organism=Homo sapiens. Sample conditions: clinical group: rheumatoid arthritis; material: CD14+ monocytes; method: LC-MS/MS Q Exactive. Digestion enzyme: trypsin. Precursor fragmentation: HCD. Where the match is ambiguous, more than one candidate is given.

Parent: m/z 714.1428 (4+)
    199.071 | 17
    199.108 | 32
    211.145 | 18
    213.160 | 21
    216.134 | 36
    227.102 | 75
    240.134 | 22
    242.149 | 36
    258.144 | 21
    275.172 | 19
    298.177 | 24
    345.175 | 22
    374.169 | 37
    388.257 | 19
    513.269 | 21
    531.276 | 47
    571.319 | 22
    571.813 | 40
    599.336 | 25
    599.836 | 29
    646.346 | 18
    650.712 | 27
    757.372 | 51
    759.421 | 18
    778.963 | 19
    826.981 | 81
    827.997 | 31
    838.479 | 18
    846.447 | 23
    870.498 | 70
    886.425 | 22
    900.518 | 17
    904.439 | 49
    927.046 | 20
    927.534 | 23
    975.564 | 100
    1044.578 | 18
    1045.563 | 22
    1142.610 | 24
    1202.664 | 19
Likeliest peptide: SKESVPEFPLSPPKKKDLSLEEIQK, 0.99
Mods: none
Chemical formula: C129H213N31O41
Calculated mass: 2852.5535 Da
Precursor error: -4.0 ppm
Species: Homo sapiens
Neutral mass: 2852.542 Da
Peak labels:
m/z 275.17: y2
m/z 388.26: y3
m/z 646.35: y5
m/z 759.42: y6
m/z 846.45: y7
m/z 1202.66: y10
m/z 826.98: y14²⁺
m/z 870.50: y15²⁺
m/z 927.05: y16²⁺
m/z 975.56: y17²⁺
m/z 650.71: y17³⁺
m/z 216.13: b2
m/z 345.18: b3
m/z 531.28: b5
m/z 757.37: b7
m/z 904.44: b8
m/z 258.14: y2-NH3
m/z 199.11: b2-NH3
m/z 513.27: b5-H2O
m/z 886.43: b8-H2O
m/z 211.15: int PL
m/z 227.10: int PE
m/z 242.15: int IQ
m/z 298.18: int PLS
m/z 374.17: int PEF